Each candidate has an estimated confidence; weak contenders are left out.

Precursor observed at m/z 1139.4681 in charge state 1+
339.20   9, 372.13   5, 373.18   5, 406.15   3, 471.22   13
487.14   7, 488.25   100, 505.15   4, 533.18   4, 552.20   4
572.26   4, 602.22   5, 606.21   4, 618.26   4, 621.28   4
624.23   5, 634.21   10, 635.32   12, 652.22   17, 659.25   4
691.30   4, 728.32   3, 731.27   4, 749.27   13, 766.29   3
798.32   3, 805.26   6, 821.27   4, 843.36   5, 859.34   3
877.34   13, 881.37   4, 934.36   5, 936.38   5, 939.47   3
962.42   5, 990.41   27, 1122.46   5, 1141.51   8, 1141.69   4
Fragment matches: 488.25: y4; 990.41: b8; 652.22: b5; 749.27: b6; 471.22: y4-NH3; 635.32: y5; 634.21: b5-H2O; 339.20: int. PQL; 487.14: b4-H2O; 373.18: y3-H2O; 962.42: a8; 624.23: a5; 505.15: b4; 731.27: b6-H2O
Proposed peptide: EEMDFPQLM [0.99]
PTMs: none; Formula: C49H74N10O17S2; Calculated monoisotopic mass: 1138.4675 Da; Mass error: -5.8 ppm; Bond coverage: 4 of 8; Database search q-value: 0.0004; From protein: Eukaryotic translation initiation factor 3 subunit D (EIF3D, O15371); Species: Homo sapiens; Order taken from the database: E1-D4, Q7-L8

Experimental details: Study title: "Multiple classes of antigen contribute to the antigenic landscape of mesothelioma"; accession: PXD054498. Sample from Homo sapiens. Sample conditions: material: pleural effusion cells; clinical group: epithelioid malignant pleural mesothelioma; extract: HLA class I peptides (W6/32 immunoprecipitation). Which protease was used? None; the peptides were measured undigested. MS instrument: Bruker Daltonics timsTOF series.